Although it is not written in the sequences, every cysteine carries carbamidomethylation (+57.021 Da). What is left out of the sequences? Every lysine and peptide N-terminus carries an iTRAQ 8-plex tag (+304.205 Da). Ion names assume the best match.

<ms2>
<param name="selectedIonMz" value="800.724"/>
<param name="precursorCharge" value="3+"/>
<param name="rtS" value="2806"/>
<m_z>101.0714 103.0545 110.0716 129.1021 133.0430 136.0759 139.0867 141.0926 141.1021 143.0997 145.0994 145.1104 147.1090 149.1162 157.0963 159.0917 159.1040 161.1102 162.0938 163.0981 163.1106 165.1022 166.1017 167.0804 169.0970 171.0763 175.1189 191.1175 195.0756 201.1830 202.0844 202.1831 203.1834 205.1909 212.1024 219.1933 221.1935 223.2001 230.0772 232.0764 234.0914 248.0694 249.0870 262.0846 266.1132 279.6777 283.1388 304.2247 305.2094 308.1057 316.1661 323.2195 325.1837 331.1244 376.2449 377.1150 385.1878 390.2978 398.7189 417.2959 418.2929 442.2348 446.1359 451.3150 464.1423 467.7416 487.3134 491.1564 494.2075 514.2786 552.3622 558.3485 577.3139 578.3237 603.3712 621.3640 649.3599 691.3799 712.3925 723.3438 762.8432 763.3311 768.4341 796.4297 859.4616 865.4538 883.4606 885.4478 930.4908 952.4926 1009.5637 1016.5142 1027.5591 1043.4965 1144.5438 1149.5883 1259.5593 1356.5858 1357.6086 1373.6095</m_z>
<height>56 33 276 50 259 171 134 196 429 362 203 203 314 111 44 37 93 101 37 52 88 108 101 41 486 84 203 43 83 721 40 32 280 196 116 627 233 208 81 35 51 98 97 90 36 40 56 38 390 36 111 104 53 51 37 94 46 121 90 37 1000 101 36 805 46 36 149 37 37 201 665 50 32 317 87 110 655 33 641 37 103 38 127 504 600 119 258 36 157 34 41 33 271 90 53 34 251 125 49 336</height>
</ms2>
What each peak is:
mz,ion
133.04,imm(C(cam))
141.10,int(PA-CO)
169.10,int(PA)
212.10,int(NP)
230.08,int(DN)
234.09,int(CT-CO)
248.07,int(SC)
262.08,int(CT)
283.14,int(NPA)
305.21,cleaved tag
308.11,int(FC)
316.17,int(PAF)
331.12,int(TDN)
390.30,a(1)+
418.29,b(1)+
451.32,y(1)+
464.14,int(SCTD)
491.16,int(CTDN)
514.28,y(6)++
552.36,y(2)+
578.32,b(2)+
621.36,a(3)+
649.36,b(3)+
712.39,y(3)+
768.43,a(4)+
796.43,b(4)+
859.46,y(4)+
865.45,b(5)-H2O+
883.46,b(5)+
930.49,y(5)+
1027.56,y(6)+
1043.50,b(6)+
1144.54,b(7)+
1259.56,b(8)+
1356.59,b(9)-NH3+
1373.61,b(9)+
Likeliest peptide: ICAFSCTDNPAFCTK, 99%
PTMs: only the fixed ones | Monoisotopic mass: 2399.1533 Da | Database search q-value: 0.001 | Protein: Uncharacterized protein (PCOR1329_LOCUS65007, A0ABN9W8K9) | Protein positions: 86-100

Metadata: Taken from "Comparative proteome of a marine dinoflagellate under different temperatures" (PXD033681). Species sampled: Prorocentrum donghaiense. The sample: material: cells; medium: K medium in filtered seawater (30 psu); itraq mix: 19, 22, 25 and 28 °C, two biological replicates each. Protein cleavage by trypsin. For these measurements the instrument was Q Exactive and fragmentation was done by HCD.